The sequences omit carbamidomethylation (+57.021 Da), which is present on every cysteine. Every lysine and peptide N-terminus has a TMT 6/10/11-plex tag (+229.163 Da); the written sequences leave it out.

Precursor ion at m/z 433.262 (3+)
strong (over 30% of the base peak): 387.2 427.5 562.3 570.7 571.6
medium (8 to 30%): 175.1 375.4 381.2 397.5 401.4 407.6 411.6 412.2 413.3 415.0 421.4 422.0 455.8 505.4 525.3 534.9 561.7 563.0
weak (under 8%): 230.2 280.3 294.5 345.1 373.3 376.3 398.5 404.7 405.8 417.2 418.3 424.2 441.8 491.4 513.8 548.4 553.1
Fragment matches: y1+ +R 175.1, y4+ +HVN 525.3, b3++ +KGE 387.2, b4++ +H 455.8, b5++ +V 505.4, b6++ +N 562.3, b6+++ 375.4, prec-H2O+++ 427.5
ID: KGEHVNR
Confidence: 0.98
PTMs: only the fixed ones
Formula: C50[13C]8H98N16[15N]2O15
Cleavages seen: 4 of 6
From protein: Ring finger protein 213 (Rnf213, A0A8I6AKP6)
Neutral mass: 1296.764 Da
Order taken from the database: K1-E3

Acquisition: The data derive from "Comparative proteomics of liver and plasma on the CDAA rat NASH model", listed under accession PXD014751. Sample: Rattus norvegicus. The sample: strain: Han Wistar (RjHan:WI); time: 12 weeks on diet; diet: CDAA and CSAA animals mixed in one TMT plex. Digest: trypsin. Spectra were recorded on Orbitrap Fusion Lumos using CID fragmentation. Fragment tolerance: 0.5 m/z.